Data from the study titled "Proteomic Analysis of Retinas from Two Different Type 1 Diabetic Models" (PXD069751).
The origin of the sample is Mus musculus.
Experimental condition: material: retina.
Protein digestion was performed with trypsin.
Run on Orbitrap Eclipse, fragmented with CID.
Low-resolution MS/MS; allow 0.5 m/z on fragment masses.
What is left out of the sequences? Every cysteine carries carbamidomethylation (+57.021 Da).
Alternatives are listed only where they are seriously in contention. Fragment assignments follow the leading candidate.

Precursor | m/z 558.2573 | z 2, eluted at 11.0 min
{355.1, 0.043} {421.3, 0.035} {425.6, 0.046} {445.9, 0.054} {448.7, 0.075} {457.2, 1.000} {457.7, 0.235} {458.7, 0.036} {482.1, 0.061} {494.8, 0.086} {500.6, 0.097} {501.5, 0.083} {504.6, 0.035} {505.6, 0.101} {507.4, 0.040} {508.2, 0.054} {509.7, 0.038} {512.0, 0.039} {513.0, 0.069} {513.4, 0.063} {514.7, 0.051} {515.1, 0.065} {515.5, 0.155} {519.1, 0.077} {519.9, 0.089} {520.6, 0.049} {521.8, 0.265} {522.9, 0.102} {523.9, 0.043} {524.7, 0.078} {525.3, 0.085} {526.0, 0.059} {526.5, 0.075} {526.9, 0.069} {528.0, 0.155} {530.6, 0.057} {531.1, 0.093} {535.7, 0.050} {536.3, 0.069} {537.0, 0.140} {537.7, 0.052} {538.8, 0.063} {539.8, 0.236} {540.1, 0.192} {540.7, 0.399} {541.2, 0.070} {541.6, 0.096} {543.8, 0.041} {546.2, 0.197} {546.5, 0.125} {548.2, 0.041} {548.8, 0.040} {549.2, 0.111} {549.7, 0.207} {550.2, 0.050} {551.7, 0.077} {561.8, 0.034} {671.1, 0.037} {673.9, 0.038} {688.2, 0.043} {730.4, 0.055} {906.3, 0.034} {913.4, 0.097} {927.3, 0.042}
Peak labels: 457.2: y8^2; 549.2: parent-H2O^2; 688.2: y6; 913.4: y8
Peptide: SDPQQDAAQR
P(correct): 0.90
Modified residues: none
Molecular formula: C43H70N16O19
Theoretical neutral mass: 1114.5003 Da
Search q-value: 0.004
From protein: Calcium-binding protein 4 (Cabp4, Q8VHC5)
Protein positions: 97-106
Protein's organism: Mus musculus
Neutral mass: 1114.500 Da